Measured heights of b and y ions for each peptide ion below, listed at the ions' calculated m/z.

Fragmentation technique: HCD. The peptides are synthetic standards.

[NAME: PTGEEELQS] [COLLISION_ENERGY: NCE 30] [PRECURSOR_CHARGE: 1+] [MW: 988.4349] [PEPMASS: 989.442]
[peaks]
• 199.108   24 (b2)
• 234.108   16 (y2)
• 256.129   17 (b3)
• 385.172   64 (b4)
• 514.214   54 (b5)
• 643.257   100 (b6)
• 756.341   68 (b7)
• 884.400   47 (b8)

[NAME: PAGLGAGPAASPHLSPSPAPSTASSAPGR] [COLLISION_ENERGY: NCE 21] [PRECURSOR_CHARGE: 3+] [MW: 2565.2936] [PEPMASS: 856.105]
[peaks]
• 169.097   9 (b2)
• 226.119   14 (b3)
• 329.193   6 (y3)
• 339.203   34 (b4)
• 396.224   12 (b5)
• 400.230   3 (y4)
• 465.736   6 (y10++)
• 467.261   41 (b6)
• 524.283   21 (b7)
• 542.780   26 (b13++)
• 549.781   12 (y12++)
• 574.294   3 (y6)
• 599.322   35 (b14++)
• 641.823   34 (y14++)
• 642.838   97 (b15++)
• 645.331   3 (y7)
• 685.339   12 (y15++)
• 691.365   3 (b16++)
• 692.373   4 (b9)
• 734.881   32 (b17++)
• 741.881   6 (y16++)
• 763.410   10 (b10)
• 783.407   4 (b18++)
• 810.410   6 (y17++)
• 818.926   30 (b19++)
• 833.411   6 (y9)
• 850.442   100 (b11)
• 858.937   25 (y18++)
• 902.453   21 (y19++)
• 930.464   27 (y10)
• 937.971   9 (y20++)
• 961.492   3 (b22++)
• 1001.501   3 (y11)
• 1022.016   63 (y22++)
• 1050.527   78 (y23++)
• 1084.553   5 (b13)
• 1086.046   25 (y24++)
• 1098.554   25 (y12)
• 1114.556   82 (y25++)
• 1119.561   2 (b26++)
• 1171.098   7 (y26++)
• 1185.586   5 (y13)
• 1197.637   6 (b14)
• 1199.609   19 (y27++)
• 1235.128   4 (y28++)
• 1282.639   45 (y14)
• 1369.671   19 (y15)
• 1468.754   4 (b17)
• 1482.755   3 (y16)

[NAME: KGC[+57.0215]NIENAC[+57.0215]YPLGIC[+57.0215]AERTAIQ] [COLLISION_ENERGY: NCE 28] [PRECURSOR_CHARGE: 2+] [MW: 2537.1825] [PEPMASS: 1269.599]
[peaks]
• 147.076   6 (y1)
• 260.160   3 (y2)
• 346.154   10 (b3)
• 460.197   5 (b4)
• 573.281   32 (b5)
• 588.346   23 (y5)
• 702.324   36 (b6)
• 717.389   9 (y6)
• 788.426   12 (y7)
• 816.367   21 (b7)
• 887.404   27 (b8)
• 948.457   44 (y8)
• 1047.435   27 (b9)
• 1053.979   14 (b18++)
• 1061.541   9 (y9)
• 1104.503   12 (b19++)
• 1118.562   45 (y10)
• 1140.022   35 (b20++)
• 1196.564   100 (b21++)
• 1205.551   23 (y21++)
• 1210.498   50 (b10)
• 1231.646   7 (y11)
• 1307.551   3 (b11)
• 1328.699   84 (y12)
• 1420.635   8 (b12)
• 1491.762   14 (y13)
• 1590.740   3 (b14)

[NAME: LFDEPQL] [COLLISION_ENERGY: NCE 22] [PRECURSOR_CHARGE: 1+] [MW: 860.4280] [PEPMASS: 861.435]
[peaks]
• 260.160   2 (y2)
• 261.160   1 (b2)
• 357.213   100 (y3)
• 376.187   2 (b3)
• 486.256   4 (y4)
• 505.229   6 (b4)
• 601.283   5 (y5)
• 602.282   3 (b5)
• 730.341   14 (b6)
• 748.351   2 (y6)

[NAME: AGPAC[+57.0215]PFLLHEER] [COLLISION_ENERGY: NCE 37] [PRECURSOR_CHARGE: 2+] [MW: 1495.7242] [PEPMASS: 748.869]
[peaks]
• 175.119   13 (y1)
• 226.119   28 (b3)
• 297.156   18 (b4)
• 304.162   13 (y2)
• 433.204   6 (y3)
• 457.186   4 (b5)
• 520.780   4 (y8++)
• 570.263   17 (y4)
• 600.795   5 (y9++)
• 683.347   18 (y5)
• 713.351   2 (y12++)
• 796.431   12 (y6)
• 943.500   11 (y7)
• 1040.552   100 (y8)
• 1200.583   21 (y9)
• 1271.620   9 (y10)

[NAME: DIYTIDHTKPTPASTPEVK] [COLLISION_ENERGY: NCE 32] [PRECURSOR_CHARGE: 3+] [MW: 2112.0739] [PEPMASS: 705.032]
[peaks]
• 147.113   28 (y1)
• 229.118   77 (b2)
• 246.181   58 (y2)
• 392.182   19 (b3)
• 414.727   62 (y8++)
• 465.251   5 (y9++)
• 472.277   74 (y4)
• 493.229   22 (b4)
• 513.777   7 (y10++)
• 573.324   10 (y5)
• 577.824   6 (y11++)
• 628.348   4 (y12++)
• 643.325   2 (b11++)
• 660.356   31 (y6)
• 696.878   29 (y13++)
• 721.340   2 (b6)
• 754.391   28 (y14++)
• 770.886   2 (b14++)
• 810.933   29 (y15++)
• 821.410   6 (b15++)
• 828.446   100 (y8)
• 858.399   6 (b7)
• 861.457   57 (y16++)
• 869.936   6 (b16++)
• 929.494   14 (y9)
• 942.989   85 (y17++)
• 959.447   9 (b8)
• 1026.547   72 (y10)
• 1087.542   12 (b9)
• 1154.642   14 (y11)
• 1255.689   10 (y12)
• 1285.642   4 (b11)
• 1392.748   2 (y13)
• 1507.775   2 (y14)

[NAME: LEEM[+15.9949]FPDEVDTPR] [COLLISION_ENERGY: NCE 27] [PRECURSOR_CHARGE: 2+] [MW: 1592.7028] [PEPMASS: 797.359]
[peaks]
• 243.134   14 (b2)
• 272.172   9 (y2)
• 372.177   10 (b3)
• 373.219   11 (y3)
• 464.722   9 (y8++)
• 488.246   8 (y4)
• 519.212   14 (b4)
• 538.256   6 (y9++)
• 587.315   8 (y5)
• 611.774   3 (y10++)
• 666.280   10 (b5)
• 676.295   5 (y11++)
• 716.357   7 (y6)
• 831.384   6 (y7)
• 928.437   100 (y8)
• 1075.505   27 (y9)
• 1222.541   8 (y10)
• 1351.583   6 (y11)

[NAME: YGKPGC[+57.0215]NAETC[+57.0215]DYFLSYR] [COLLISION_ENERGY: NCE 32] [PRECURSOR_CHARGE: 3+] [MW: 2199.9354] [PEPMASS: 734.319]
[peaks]
• 175.119   21 (y1)
• 221.092   9 (b2)
• 338.182   14 (y2)
• 349.187   13 (b3)
• 389.171   4 (b7++)
• 424.690   7 (b8++)
• 425.214   63 (y3)
• 489.211   7 (b9++)
• 503.261   3 (b5)
• 538.298   90 (y4)
• 539.735   5 (b10++)
• 612.771   2 (y9++)
• 663.292   7 (b6)
• 677.264   7 (b12++)
• 685.367   100 (y5)
• 777.335   10 (b7)
• 848.430   75 (y6)
• 926.885   9 (y15++)
• 963.457   66 (y7)
• 977.415   18 (b9)
• 990.933   3 (y16++)
• 1019.443   3 (y17++)
• 1078.462   8 (b10)
• 1123.488   40 (y8)
• 1224.535   45 (y9)
• 1353.578   19 (y10)
• 1424.615   3 (y11)
• 1516.583   3 (b13)